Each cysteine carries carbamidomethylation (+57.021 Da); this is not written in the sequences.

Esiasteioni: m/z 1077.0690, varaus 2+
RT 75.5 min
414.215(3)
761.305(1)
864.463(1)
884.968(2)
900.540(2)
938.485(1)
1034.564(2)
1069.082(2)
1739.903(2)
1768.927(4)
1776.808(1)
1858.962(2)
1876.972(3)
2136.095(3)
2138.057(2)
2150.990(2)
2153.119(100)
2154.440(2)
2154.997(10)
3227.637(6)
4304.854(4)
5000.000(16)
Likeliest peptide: IYHPNIDLEGNVCLNILR, probability 60%
Precursor neutral mass: 2152.123 Da
Fragment matches: b3 (414.215), y15 (1739.903), y16-H2O (1858.962), y16 (1876.972), precursor (2153.119)

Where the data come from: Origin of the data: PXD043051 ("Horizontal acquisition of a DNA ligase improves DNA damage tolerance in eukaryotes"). Source organism: Adineta vaga. Digested with trypsin. The instrument was timsTOF Pro.